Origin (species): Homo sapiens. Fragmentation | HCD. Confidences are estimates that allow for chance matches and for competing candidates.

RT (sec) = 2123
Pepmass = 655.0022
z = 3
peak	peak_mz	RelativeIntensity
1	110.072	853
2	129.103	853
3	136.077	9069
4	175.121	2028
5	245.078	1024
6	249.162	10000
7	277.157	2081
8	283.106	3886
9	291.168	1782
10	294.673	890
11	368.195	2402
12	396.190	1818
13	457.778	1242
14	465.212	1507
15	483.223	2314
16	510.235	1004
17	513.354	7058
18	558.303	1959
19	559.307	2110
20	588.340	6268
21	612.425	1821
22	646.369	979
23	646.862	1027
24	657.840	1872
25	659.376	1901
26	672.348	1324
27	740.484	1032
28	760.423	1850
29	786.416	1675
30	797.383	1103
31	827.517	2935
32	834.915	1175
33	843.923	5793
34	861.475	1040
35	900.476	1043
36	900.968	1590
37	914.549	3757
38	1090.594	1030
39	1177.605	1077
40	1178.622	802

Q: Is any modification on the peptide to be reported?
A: The answer is no.

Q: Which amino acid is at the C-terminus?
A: Residue: lysine (K).

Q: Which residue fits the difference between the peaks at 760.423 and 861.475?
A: A residue mass of 101.048, that of threonine (T), matches the observed gap of 101.052.

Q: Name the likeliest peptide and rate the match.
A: YLDSGIHSGATTTAPSLSGK
Confidence in the match: near certain, 99%
Other possibilities: -

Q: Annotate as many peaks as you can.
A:
110.072 → imm H
129.103 → y1-H2O
136.077 → imm Y
249.162 → a2
277.157 → b2
291.168 → y3
294.673 → y6(2+)
588.340 → y6
657.840 → y14(2+)
659.376 → y7
760.423 → y8
786.416 → y17(2+)
834.915 → y18-H2O(2+)
843.923 → y18(2+)
861.475 → y9
900.476 → y19(2+)
1177.605 → y13